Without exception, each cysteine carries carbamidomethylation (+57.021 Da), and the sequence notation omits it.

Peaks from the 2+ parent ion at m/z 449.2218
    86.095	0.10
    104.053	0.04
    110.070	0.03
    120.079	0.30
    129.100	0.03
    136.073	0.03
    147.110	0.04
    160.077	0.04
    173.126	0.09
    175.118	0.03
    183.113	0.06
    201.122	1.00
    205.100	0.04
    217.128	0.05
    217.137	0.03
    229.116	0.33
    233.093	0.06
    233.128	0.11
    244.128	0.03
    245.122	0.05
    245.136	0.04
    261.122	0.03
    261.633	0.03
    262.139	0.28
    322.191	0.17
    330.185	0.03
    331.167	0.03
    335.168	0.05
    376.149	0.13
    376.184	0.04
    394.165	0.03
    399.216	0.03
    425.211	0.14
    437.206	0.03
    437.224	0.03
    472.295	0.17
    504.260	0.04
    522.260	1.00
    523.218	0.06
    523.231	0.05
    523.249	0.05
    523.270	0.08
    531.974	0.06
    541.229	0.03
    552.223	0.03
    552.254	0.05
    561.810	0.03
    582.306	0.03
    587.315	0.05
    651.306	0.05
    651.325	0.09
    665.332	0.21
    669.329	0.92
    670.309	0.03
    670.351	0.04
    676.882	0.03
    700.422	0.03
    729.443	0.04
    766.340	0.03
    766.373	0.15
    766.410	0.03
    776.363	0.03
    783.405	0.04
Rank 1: DLFPYDK
How sure: 95%
Modifications: none; Formula: C43H60N8O13; Calculated monoisotopic mass: 896.4280 Da; Precursor mass error: +1.2 ppm; Backbone bonds with an ion: 5 of 6; Protein: Hepatoma-derived growth factor-related protein 2 (HDGFL2, Q7Z4V5); Position in protein: 57-63; Order not shown by the fragments: D1-L2
Annotation: L/I immonium at 86.095, F immonium at 120.079, Y immonium at 136.073, y1+ at 147.110, a2+ at 201.122, b2+ at 229.116, y2-H2O+ at 244.128, y4++ at 261.633, y2+ at 262.139, y5++ at 335.168, PYD internal at 376.149, b3+ at 376.184, y3+ at 425.211, y4+ at 522.260, FPYD internal at 523.218, y5-H2O+ at 651.306, y5+ at 669.329

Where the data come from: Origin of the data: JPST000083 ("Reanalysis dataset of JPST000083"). The sample was taken from Homo sapiens. Deep proteome profiling of a human induced pluripotent stem cell line by single-shot LC-MS/MS on a two-meter monolithic silica C18 capillary column without prefractionation. there are no experimental groups. Sample details: strain: 414C2 induced pluripotent stem cell line; material: cells. Proteins were cut into peptides with trypsin. Mass spectrometer used: TripleTOF 5600.